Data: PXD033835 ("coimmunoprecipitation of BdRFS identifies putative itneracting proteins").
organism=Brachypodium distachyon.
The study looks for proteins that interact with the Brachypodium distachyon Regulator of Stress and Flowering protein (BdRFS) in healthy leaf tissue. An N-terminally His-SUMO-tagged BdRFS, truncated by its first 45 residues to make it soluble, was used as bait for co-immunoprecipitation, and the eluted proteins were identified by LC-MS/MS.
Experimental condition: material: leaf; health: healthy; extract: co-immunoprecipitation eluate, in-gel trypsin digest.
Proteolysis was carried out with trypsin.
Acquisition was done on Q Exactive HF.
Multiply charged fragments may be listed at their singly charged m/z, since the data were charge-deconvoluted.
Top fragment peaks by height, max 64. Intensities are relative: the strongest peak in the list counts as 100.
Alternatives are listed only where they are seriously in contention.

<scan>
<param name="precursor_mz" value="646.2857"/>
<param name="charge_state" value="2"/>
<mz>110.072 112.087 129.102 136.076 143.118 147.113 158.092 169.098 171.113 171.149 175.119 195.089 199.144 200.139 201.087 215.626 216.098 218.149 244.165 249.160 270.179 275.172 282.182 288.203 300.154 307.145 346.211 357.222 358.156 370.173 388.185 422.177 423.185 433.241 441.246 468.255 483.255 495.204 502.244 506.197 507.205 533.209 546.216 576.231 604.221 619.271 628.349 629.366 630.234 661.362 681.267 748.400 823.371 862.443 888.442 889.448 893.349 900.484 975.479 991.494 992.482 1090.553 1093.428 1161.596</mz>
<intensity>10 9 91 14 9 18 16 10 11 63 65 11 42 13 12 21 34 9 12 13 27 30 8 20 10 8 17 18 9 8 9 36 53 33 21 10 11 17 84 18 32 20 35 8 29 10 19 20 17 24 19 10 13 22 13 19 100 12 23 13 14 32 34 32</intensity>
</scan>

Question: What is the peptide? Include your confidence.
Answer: VVAEPDGEGMC[Carbamidomethyl]K - 0.99

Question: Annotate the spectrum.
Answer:
y1 147.113
y2 307.145
y4 495.204
y6 681.267
y8 893.349
y10 1093.428
b2 199.144
b3 270.179
y1-H2O 129.102
a2 171.149
VAE internal 300.154

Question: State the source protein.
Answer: alpha-amylase (LOC100821502, I1HQX9), residues 95 to 106.

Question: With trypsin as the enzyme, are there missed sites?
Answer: It has none.

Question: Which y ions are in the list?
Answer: y1, y2, y4, y6, y8 and y10.